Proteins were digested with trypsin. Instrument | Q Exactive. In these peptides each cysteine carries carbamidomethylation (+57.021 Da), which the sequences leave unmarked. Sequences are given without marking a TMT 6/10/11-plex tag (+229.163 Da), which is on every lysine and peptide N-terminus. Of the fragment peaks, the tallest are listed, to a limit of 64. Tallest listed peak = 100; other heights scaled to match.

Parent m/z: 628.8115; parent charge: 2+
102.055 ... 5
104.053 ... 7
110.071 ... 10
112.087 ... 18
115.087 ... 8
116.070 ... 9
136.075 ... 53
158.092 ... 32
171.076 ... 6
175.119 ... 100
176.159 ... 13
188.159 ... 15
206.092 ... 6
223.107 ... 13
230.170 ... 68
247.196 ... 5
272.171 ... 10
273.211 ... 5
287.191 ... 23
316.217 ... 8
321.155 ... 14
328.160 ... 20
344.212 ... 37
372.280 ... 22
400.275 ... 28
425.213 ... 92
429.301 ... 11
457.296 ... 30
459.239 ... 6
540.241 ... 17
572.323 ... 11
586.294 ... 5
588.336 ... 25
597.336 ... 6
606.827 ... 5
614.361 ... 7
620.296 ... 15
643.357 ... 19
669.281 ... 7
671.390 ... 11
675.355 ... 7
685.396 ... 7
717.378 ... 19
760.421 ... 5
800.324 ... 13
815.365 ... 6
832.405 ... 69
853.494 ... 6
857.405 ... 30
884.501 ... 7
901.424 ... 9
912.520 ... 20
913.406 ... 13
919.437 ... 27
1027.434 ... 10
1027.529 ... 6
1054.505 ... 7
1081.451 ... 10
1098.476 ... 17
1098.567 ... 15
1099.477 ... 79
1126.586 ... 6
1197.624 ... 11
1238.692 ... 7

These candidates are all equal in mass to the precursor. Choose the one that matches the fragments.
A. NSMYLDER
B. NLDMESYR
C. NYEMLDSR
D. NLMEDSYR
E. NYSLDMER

Selected: D, NLMEDSYR.

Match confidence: 0.99
Fragment ions:
175.119  y1
425.213  y3
540.241  y4
669.281  y5
800.324  y6
913.406  y7
344.212  b1
457.296  b2
588.336  b3
717.378  b4
832.405  b5
919.437  b6
158.092  y1-NH3
321.155  y2-NH3
901.424  b6-H2O
316.217  a1
429.301  a2
620.296  p-NH3(2+)
102.055  imm. E
104.053  imm. M
112.087  imm. R-NH3
136.075  imm. Y
230.170  intact tag